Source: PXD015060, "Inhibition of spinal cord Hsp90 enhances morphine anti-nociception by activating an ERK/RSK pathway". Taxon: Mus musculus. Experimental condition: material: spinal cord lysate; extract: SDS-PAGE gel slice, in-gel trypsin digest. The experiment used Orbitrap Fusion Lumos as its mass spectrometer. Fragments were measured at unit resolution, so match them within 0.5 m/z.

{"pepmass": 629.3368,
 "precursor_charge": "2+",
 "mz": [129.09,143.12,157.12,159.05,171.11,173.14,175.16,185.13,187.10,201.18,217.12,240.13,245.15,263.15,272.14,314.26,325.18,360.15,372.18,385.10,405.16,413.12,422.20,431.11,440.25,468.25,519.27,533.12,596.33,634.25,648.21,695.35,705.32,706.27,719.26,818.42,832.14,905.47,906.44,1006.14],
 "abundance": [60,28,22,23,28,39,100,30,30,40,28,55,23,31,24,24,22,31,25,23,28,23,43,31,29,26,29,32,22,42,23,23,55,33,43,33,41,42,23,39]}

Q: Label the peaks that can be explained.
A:
157.12  y_1-H2O
175.16  y_1
240.13  b_2
325.18  a_3
405.16  y_3
422.20  b_4-H2O
440.25  b_4
533.12  y_4
596.33  a_6
634.25  y_5
705.32  y_6
706.27  y_6 isotope
818.42  y_7
905.47  y_8
906.44  y_8 isotope

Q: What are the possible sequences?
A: [-17.0265]-QQISLATQMVR (confidence 99%)

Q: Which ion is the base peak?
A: The ion observed at m/z 175.16 is y_1. It represents the last residue (R), charge 1+.

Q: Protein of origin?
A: T-complex protein 1 subunit epsilon (Cct5, P80316), residues 515 to 525.

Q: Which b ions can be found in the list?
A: b2 and b4.